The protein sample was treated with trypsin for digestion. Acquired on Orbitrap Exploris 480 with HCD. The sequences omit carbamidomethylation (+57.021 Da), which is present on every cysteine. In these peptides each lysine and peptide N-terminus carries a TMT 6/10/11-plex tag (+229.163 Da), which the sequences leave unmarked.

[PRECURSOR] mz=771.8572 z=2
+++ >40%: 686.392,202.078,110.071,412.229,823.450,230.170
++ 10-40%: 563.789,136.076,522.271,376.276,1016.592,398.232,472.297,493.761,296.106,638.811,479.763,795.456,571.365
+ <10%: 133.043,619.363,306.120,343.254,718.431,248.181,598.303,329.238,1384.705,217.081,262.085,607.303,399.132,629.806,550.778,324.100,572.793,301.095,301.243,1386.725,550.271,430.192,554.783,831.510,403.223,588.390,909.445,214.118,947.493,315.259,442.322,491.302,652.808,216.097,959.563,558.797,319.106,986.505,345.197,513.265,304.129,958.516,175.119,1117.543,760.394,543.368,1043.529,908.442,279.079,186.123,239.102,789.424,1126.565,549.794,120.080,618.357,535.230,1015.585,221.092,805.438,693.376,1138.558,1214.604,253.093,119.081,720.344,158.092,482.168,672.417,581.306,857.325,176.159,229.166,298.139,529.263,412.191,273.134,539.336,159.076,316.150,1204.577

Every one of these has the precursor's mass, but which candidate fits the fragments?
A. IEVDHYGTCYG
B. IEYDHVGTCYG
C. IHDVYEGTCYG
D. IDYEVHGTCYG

Answer A: IEVDHYGTCYG. Matched fragment ions of the b and y series: 15 for A, 10 for B, 9 for C and 9 for D.

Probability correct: 99%
Annotated peaks:
H immonium: 110.071
C(cam) immonium: 133.043
Y immonium: 136.076
internal GT: 159.076
y2-H2O: 221.092
intact tag: 230.170
y2: 239.102
internal DH: 253.093
internal TC: 262.085
internal CY-CO: 296.106
internal GTC-H2O: 301.095
a1: 315.259
internal GTC: 319.106
internal CY: 324.100
b1: 343.254
y3: 399.132
b5-H2O 2+: 403.223
b5 2+: 412.229
b2: 472.297
y4-H2O: 482.168
b6 2+: 493.761
b7-H2O 2+: 513.265
b7 2+: 522.271
a3: 543.368
b8-H2O 2+: 563.789
b3: 571.365
b8 2+: 572.793
b9 2+: 652.808
b4: 686.392
a5: 795.456
b5-H2O: 805.438
b5: 823.450
y7: 857.325
a6: 958.516
b6: 986.505
b7: 1043.529
b8-H2O: 1126.565